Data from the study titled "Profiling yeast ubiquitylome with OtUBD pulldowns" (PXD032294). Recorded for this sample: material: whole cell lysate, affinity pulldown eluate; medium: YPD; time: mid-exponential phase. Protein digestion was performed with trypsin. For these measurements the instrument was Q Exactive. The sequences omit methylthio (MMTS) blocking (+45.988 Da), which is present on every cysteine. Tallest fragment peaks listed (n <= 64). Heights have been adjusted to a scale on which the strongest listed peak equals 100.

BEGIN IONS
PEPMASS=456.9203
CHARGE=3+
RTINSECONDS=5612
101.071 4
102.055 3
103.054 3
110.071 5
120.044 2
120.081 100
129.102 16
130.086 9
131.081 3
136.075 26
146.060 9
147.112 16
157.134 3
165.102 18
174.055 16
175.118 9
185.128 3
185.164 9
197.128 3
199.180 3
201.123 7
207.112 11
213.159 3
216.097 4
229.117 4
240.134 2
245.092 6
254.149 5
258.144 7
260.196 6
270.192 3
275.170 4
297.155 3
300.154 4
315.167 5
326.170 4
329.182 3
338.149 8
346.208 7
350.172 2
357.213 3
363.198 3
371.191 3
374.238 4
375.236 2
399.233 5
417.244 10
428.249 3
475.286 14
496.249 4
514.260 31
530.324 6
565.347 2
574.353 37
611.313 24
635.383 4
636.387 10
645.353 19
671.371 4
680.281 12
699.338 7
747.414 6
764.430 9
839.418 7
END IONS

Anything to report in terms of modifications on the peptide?
Modifications to report: none.

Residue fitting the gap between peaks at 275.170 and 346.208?
The interval measures 71.038 and matches alanine (A), residue mass 71.037.

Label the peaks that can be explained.
m/z 101.071: immonium Q
m/z 102.055: immonium E
m/z 129.102: y1-H2O
m/z 130.086: y1-NH3
m/z 147.112: y1
m/z 258.144: y2-NH3
m/z 270.192: b2
m/z 275.170: y2
m/z 297.155: b5-H2O++
m/z 300.154: internal DLA
m/z 326.170: internal DPL
m/z 329.182: y3-NH3
m/z 346.208: y3
m/z 371.191: internal DLAA
m/z 399.233: b3
m/z 417.244: y4
m/z 428.249: y8++
m/z 496.249: b4-H2O
m/z 514.260: b4
m/z 530.324: y5
m/z 611.313: b5
m/z 645.353: y6
m/z 839.418: b7

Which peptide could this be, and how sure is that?
RIEDPLDLAAQK (high)

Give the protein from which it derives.
Probable GTPase-activating protein GYL1 (GYL1, Q04322), residues 209 to 220.

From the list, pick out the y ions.
y1, y2, y3, y4, y5, y6 and y8.

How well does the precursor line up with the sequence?
From the calculated m/z, 456.9209, an error of -1.3 ppm follows.

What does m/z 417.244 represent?
At m/z 417.244: y4, corresponding to the last 4 residues (AAQK), charge 1+.